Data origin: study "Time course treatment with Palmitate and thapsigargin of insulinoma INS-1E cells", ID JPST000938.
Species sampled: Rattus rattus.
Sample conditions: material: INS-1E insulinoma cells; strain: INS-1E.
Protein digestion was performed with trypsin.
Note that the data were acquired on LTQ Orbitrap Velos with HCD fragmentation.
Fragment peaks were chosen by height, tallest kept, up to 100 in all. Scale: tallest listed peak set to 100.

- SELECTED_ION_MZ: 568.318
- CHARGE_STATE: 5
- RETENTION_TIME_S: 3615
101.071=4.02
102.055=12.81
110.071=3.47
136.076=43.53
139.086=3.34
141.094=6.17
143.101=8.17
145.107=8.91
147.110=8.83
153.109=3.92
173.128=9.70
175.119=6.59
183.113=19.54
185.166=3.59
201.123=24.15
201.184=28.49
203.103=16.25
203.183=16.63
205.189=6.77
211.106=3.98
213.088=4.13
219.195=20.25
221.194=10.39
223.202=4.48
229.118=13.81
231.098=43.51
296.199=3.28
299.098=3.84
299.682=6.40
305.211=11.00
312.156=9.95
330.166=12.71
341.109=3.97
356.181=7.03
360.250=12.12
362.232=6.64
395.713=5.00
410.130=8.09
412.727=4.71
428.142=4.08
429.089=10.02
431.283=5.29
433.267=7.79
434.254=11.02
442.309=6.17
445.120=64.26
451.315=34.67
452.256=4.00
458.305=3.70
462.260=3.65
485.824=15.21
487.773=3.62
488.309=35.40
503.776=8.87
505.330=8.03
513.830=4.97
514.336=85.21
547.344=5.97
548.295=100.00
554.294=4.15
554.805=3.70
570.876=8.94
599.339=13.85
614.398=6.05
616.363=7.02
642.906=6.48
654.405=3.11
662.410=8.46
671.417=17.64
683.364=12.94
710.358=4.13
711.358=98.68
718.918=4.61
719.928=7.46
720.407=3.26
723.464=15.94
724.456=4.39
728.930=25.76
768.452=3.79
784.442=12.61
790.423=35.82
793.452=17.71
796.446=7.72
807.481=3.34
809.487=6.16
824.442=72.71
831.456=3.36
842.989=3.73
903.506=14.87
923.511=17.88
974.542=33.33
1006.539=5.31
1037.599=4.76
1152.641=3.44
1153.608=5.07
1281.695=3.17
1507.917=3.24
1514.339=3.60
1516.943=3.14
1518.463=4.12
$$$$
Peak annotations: y1 +K(itraq8) 451.315 | y2^2+ +K(itraq8) 442.309 | y3^2+ +S 485.824 | y4^2+ +G 514.336 | y5^2+ +L 570.876 | y6^2+ +S 614.398 | y7^2+ +G 642.906 | y8^2+ +G 671.417 | y9^2+ +N(deam) 728.930 | y10^2+ +E 793.452 | y11^2+ +V 842.989 | b1 +(itraq8)-G 362.232 | b2 +A 433.267 | b3 +D 548.295 | b4 +Y 711.358 | b5 +L 824.442 | b6 +V 923.511 | b8 +TE 1153.608 | y4-18^2+ 505.330 | y8-18^2+ 662.410 | y9-18^2+ 719.928 | y10-18^2+ 784.442 | b7-18 1006.539 | a4 683.364 | a5 796.446 | int. VT-28 173.128 | int. VT-18 183.113 | int. VT 201.123 | int. TE-28 203.103 | int. EV-18 211.106 | int. TE-18 213.088 | int. EV 229.118 | int. TE 231.098 | int. VTE-18 312.156 | int. VTE 330.166 | immonium E 102.055 | immonium Y 136.076 | tag ion 305.211
Matches:
1) (itraq8)-GADYLVTEVEN(deam)GGSLGSK(itraq8)K(itraq8) (confidence 99%)
Calculated mass: 2836.5586 Da | Matched intensity: 60% | Bond coverage: 17 of 18 | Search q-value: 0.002 | Measured neutral mass: 2836.554 Da | Residues the ladder does not order: T7-E8